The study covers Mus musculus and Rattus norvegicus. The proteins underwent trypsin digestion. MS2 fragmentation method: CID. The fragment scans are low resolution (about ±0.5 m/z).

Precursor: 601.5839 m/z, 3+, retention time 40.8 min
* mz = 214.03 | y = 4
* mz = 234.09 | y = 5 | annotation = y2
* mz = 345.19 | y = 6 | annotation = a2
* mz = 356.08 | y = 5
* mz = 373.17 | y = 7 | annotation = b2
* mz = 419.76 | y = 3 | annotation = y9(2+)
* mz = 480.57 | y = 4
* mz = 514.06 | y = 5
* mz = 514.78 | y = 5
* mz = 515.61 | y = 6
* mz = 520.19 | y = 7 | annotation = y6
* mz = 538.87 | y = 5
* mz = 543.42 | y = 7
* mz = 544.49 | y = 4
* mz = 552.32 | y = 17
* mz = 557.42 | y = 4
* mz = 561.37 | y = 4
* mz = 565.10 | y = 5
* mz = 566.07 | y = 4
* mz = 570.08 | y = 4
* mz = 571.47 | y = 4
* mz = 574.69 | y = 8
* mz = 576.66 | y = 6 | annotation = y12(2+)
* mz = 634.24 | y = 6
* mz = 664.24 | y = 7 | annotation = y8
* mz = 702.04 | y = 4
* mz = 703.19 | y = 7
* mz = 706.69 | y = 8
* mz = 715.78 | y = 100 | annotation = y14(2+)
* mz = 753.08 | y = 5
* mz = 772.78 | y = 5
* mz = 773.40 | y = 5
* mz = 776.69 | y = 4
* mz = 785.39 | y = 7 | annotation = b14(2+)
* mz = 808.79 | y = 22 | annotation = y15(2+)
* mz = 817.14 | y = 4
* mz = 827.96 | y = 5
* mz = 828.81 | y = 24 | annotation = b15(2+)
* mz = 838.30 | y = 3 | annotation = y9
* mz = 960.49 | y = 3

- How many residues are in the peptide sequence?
  It contains 16 residues.

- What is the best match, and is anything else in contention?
  WWYDKGEC[+71.0371]GSGGGDSK - 0.90

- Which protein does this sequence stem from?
  Glutamate receptor 2 (Gria2, P23819, Mus musculus), residues 787 to 802 (other genes whose proteins hold it: 6).

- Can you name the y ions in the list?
  y2, y6, y8, y9, y12, y14 and y15.

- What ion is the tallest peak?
  Peak at m/z 715.78, assigned y14(2+): the last 14 residues (YDKGECGSGGGDSK), charge 2+.